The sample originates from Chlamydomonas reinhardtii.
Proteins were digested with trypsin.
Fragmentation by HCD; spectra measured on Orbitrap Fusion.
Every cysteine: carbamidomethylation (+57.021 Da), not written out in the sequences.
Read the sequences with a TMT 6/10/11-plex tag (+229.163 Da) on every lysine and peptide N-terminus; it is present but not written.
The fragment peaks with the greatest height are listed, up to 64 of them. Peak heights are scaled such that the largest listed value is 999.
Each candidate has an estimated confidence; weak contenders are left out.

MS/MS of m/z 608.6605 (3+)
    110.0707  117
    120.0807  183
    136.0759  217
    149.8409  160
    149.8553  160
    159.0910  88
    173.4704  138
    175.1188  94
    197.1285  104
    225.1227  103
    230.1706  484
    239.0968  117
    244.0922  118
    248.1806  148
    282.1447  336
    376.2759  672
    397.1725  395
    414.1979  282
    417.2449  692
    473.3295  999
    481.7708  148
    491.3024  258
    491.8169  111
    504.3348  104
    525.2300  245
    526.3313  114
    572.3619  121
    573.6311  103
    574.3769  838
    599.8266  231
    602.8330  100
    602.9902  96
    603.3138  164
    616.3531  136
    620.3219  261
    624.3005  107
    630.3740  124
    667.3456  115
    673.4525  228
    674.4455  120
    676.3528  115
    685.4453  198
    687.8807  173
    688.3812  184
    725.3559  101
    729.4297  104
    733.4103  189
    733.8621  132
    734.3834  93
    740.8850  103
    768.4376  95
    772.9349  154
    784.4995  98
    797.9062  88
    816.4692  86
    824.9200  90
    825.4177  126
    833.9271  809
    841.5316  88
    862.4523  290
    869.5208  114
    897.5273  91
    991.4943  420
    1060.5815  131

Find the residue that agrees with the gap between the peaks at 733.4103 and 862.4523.
That is a gap of 129.0420, so it matches glutamate (E) (residue mass 129.0426).

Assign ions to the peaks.
120.0807 = imm(F); 159.0910 = imm(W); 230.1706 = tag ion; 376.2759 = y1; 417.2449 = y4++; 481.7708 = y5++; 491.3024 = y2; 602.8330 = y7++; 602.9902 = p-NH3+++; 620.3219 = b3; 630.3740 = y3-NH3; 667.3456 = b8++; 733.4103 = b4; 740.8850 = y9++; 862.4523 = b5; 991.4943 = b6

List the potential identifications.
{"NFEIEEWRDK": "99%"}

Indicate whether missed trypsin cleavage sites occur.
1 (after R8).

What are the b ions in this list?
b3, b4, b5, b6 and b8.